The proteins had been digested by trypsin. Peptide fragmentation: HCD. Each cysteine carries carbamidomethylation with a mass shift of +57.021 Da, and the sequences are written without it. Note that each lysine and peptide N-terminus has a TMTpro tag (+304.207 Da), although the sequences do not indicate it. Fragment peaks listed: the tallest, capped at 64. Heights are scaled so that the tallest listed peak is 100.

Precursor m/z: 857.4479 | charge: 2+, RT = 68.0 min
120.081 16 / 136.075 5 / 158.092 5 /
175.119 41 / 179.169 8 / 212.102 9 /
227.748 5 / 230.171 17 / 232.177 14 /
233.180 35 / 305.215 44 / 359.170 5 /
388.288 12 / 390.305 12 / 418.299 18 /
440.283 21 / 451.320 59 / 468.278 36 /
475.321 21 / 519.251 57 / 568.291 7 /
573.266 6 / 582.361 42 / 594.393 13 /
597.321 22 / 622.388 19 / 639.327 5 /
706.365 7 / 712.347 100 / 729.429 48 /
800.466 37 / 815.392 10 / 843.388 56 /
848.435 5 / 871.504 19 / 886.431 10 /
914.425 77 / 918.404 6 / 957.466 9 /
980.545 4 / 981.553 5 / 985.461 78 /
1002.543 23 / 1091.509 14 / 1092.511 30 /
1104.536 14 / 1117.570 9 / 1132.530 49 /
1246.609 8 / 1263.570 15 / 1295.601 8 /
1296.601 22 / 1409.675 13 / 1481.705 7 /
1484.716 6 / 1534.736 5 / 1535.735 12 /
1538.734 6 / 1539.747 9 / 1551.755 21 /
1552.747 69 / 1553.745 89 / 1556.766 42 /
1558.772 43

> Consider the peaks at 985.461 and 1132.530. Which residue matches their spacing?
It works out to 147.069, which fits phenylalanine (F) (residue mass 147.068).

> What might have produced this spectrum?
YEDMAAFMK - high, 99%

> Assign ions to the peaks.
y1 = 451.320; y2 = 582.361; y3 = 729.429; y4 = 800.466; y5 = 871.504; y6 = 1002.543; y7 = 1117.570; y8 = 1246.609; b1 = 468.278; b2 = 597.321; b3 = 712.347; b4 = 843.388; b5 = 914.425; b6 = 985.461; b7 = 1132.530; b8 = 1263.570; a1 = 440.283; a4 = 815.392; a5 = 886.431; a6 = 957.466; a7 = 1104.536; parent-H2O++ = 848.435; immonium F = 120.081; immonium Y = 136.075; cleaved tag = 305.215

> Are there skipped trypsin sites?
No site was missed.

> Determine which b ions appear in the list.
b1, b2, b3, b4, b5, b6, b7 and b8.

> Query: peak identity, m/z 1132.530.
For m/z 1132.530, the assignment is b7: the first 7 residues (YEDMAAF), charge 1+.

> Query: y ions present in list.
y1, y2, y3, y4, y5, y6, y7 and y8.